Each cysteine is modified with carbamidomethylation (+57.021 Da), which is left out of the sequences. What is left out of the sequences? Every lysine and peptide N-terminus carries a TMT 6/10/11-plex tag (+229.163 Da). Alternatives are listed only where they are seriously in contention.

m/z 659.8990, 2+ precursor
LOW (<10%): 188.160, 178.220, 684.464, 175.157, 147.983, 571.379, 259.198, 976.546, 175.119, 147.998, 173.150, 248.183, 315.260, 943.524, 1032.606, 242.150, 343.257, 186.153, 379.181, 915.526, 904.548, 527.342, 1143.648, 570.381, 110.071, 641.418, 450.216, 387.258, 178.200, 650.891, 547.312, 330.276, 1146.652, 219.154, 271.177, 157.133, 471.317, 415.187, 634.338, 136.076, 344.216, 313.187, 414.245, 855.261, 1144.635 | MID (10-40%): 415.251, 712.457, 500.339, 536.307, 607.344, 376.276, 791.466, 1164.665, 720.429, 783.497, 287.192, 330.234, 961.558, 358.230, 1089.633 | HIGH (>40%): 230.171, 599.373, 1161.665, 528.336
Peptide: GAGIALACK (confident, 99%)
PTMs: only the fixed ones; Molecular formula: C52[13C]8H105N13[15N]2O15S; Theoretical neutral mass: 1317.7844 Da; Backbone bonds with an ion: 8 of 8; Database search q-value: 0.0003; Species: Mus musculus; Measured neutral mass: 1317.783 Da; Residues the ladder does not order: none
Ion assignments: 376.276 (y1+) | 536.307 (y2+) | 607.344 (y3+) | 720.429 (y4+) | 791.466 (y5+) | 904.548 (y6+) | 1032.606 (y8+) | 287.192 (b1+) | 358.230 (b2+) | 415.251 (b3+) | 528.336 (b4+) | 599.373 (b5+) | 712.457 (b6+) | 783.497 (b7+) | 943.524 (b8+) | 259.198 (a1+) | 330.234 (a2+) | 387.258 (a3+) | 500.339 (a4+) | 571.379 (a5+) | 684.464 (a6+) | 915.526 (a8+) | 650.891 (precursor-H2O++) | 242.150 (int(AGI)) | 313.187 (int(AGIA)) | 230.171 (intact tag)

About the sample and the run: Source species: Mus musculus. For digestion, trypsin was used. Instrument used: LTQ Orbitrap Elite. Fragmentation used: HCD.